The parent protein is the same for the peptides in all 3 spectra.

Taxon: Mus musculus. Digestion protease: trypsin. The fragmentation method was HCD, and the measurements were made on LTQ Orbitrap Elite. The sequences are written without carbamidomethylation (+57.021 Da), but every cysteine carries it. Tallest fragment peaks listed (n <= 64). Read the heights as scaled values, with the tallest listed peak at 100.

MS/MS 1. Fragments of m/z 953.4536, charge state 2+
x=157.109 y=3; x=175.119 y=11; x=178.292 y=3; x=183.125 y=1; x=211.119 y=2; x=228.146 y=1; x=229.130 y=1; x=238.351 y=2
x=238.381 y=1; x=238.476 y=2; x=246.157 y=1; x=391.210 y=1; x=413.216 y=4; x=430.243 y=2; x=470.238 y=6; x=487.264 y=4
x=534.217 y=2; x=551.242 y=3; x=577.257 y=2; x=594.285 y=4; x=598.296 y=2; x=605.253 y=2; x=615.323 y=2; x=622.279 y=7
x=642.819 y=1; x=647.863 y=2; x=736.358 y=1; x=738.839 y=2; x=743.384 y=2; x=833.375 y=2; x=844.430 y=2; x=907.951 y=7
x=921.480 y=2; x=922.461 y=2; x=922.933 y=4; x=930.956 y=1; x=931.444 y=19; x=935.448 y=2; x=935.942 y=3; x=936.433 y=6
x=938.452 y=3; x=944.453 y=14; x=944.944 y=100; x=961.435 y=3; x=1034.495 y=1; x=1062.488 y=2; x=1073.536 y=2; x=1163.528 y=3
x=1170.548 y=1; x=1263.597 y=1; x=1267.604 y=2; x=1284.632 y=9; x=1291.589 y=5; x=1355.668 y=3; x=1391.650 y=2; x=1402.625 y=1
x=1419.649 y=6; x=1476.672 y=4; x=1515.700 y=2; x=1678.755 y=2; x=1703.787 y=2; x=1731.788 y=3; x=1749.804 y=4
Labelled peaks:
175.119  y1
246.157  y2
430.243  y4
487.264  y5
615.323  y6
743.384  y7
844.430  y8
1073.536  y10
1284.632  y12
642.819  y12^2
1355.668  y13
1515.700  y14
1678.755  y15
1749.804  y16
228.146  b2
391.210  b3
551.242  b4
622.279  b5
833.375  b7
961.435  b8
1062.488  b9
1163.528  b10
1291.589  b11
1419.649  b12
1476.672  b13
738.839  b13^2
1731.788  b16
157.109  y1-18
229.130  y2-17
413.216  y4-17
470.238  y5-17
598.296  y6-17
1170.548  y11-17
1267.604  y12-17
211.119  b2-17
534.217  b4-17
605.253  b5-17
1402.625  b12-17
594.285  a5
1263.597  a11
1391.650  a12
1703.787  a16
944.453  precursor-18^2
944.944  precursor-17^2
Sequence: RAYCAPNQTTQQGPSAR (0.99)

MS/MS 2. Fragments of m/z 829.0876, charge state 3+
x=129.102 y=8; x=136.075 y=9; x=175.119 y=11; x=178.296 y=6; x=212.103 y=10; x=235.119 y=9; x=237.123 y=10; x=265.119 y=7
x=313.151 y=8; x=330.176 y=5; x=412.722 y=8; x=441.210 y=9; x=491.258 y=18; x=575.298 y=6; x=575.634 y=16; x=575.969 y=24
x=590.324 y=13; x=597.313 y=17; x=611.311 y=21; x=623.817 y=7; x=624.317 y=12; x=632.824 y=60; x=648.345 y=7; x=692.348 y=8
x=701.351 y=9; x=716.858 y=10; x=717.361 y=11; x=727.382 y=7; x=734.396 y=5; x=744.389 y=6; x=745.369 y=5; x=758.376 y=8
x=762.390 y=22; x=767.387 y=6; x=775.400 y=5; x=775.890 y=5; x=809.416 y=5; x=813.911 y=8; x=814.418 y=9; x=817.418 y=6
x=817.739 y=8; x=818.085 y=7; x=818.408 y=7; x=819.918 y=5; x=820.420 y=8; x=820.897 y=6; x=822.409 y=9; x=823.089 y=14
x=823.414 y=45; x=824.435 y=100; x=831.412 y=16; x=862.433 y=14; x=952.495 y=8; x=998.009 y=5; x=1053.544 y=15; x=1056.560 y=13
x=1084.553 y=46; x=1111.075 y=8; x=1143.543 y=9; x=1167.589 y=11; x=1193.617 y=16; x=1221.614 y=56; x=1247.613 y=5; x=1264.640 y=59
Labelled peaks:
175.119  y1
491.258  y4
590.324  y5
727.382  y6
824.435  y7
412.722  y7^2
952.495  y8
1053.544  y9
1167.589  y10
1264.640  y11
632.824  y11^2
701.351  y12^2
813.911  y14^2
862.433  y15^2
1111.075  y20^2
265.119  b2
648.345  b6
762.390  b7
1084.553  b10
1221.614  b11
611.311  b11^2
716.858  b13^2
767.387  b14^2
831.412  b15^2
998.009  b18^2
575.298  y10-18^2
1247.613  y11-17
623.817  y11-18^2
624.317  y11-17^2
692.348  y12-18^2
744.389  b7-18
745.369  b7-17
758.376  b14-18^2
822.409  b15-18^2
237.123  a2
734.396  a7
1056.560  a10
1193.617  a11
823.089  precursor-18^3
823.414  precursor-17^3
212.103  internal NP
235.119  internal HP
313.151  internal PNT
441.210  internal PNTQ
136.075  imm. Y
717.361  b13^2 13C
814.418  y14^2 13C
Sequence: YTAGVRNPPQHPNTQPHVSTQR (0.99)

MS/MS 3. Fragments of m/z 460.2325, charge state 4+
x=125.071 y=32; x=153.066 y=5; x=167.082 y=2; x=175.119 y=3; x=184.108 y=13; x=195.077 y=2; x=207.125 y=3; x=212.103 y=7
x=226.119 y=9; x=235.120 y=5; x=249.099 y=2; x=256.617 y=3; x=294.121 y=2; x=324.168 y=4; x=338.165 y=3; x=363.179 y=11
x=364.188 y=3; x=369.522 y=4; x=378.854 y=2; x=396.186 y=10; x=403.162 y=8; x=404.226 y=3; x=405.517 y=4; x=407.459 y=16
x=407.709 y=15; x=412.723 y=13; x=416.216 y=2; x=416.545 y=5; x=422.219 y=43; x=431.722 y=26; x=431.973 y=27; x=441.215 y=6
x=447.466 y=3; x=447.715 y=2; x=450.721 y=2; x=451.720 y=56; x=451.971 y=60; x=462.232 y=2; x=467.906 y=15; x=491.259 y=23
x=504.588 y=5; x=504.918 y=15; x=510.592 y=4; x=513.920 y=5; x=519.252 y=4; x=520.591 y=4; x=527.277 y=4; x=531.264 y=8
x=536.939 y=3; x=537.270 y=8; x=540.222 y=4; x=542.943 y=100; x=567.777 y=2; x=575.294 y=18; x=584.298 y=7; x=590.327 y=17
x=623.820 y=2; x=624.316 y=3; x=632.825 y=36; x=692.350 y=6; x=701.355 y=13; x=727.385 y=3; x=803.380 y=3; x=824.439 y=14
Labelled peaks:
175.119  y1
404.226  y3
491.259  y4
590.327  y5
727.385  y6
824.439  y7
412.723  y7^2
527.277  y9^2
584.298  y10^2
632.825  y11^2
422.219  y11^3
701.355  y12^2
467.906  y12^3
510.592  y13^3
542.943  y14^3
407.459  y14^4
575.294  y15^3
431.722  y15^4
212.103  b2
623.820  y11-18^2
624.316  y11-17^2
692.350  y12-18^2
195.077  b2-17
184.108  a2
207.125  internal HP-28
226.119  internal PQ
235.120  internal HP
324.168  internal HVS
363.179  internal PQH
416.216  internal VSTQ
407.709  y14^4 13C
431.973  y15^4 13C
Sequence: NPPQHPNTQPHVSTQR (0.99)

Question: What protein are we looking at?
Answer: Polyadenylate-binding protein (Pabpc6, Q9D4E6).

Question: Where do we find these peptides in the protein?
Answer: RAYCAPNQTTQQGPSAR (430-446), YTAGVRNPPQHPNTQPHVSTQR (520-541), NPPQHPNTQPHVSTQR (526-541).

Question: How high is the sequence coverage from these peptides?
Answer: Sequence coverage: 39/643 residues, 6%.